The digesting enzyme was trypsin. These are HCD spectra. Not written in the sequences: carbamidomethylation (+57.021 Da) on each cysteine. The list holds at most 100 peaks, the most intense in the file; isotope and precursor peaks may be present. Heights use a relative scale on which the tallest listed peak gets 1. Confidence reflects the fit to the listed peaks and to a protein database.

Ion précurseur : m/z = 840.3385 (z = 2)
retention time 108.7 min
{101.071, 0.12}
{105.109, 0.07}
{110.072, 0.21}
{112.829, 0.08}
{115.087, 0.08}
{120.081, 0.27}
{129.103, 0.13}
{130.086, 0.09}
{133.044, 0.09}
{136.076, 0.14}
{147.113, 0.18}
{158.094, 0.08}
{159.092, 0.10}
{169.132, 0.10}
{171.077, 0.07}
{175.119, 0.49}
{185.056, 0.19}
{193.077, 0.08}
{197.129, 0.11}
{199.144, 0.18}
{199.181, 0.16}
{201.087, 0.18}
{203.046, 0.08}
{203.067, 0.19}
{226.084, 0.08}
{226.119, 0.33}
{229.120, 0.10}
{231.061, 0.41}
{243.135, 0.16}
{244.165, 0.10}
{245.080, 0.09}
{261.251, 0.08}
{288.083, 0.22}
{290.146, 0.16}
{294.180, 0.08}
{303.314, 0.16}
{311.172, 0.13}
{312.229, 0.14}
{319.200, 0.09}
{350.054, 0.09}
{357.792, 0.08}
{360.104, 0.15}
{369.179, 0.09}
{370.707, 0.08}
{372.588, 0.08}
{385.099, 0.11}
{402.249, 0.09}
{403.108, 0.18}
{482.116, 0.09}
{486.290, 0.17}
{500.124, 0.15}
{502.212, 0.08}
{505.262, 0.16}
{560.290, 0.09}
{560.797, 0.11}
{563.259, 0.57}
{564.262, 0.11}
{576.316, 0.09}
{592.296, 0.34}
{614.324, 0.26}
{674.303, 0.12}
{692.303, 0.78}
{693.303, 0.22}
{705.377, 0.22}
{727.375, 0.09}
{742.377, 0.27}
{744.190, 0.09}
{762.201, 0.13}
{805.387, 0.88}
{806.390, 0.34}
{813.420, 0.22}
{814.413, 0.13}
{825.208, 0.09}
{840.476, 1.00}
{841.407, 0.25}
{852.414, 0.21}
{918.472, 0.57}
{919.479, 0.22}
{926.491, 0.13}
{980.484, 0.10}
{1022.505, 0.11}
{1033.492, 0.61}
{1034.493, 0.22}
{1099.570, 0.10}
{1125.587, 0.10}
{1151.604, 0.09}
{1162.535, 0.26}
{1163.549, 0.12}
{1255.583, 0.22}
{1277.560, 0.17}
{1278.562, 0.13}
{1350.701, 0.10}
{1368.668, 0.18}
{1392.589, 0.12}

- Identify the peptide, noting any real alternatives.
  {"DDGDDEDLLECLDR": "secure, 99%"}

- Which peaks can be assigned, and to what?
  [(133.044, "imm(C(cam))"), (158.094, "y(1)-NH3"), (175.119, "y(1)"), (203.067, "a(2)"), (229.120, "int(DL)"), (231.061, "b(2)"), (243.135, "int(LE)"), (288.083, "b(3)"), (290.146, "y(2)"), (360.104, "int(DDE)"), (385.099, "b(4)-H2O"), (403.108, "b(4)"), (500.124, "b(5)-H2O"), (563.259, "y(4)"), (564.262, "y(4) isotope"), (674.303, "y(5)-H2O"), (692.303, "y(5)"), (693.303, "y(5) isotope"), (744.190, "b(7)-H2O"), (762.201, "b(7)"), (805.387, "y(6)"), (806.390, "y(6) isotope"), (918.472, "y(7)"), (919.479, "y(7) isotope"), (1033.492, "y(8)"), (1034.493, "y(8) isotope"), (1162.535, "y(9)"), (1163.549, "y(9) isotope"), (1277.560, "y(10)"), (1278.562, "y(10) isotope"), (1392.589, "y(11)")]

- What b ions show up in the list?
  b2, b3, b4 and b7.

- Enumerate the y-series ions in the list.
  y1, y2, y4, y5, y6, y7, y8, y9, y10 and y11.

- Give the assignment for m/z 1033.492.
  At m/z 1033.492 the ion is y(8), which denotes the last 8 residues (DLLECLDR), charge 1+.

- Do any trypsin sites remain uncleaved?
  Missed sites: 0.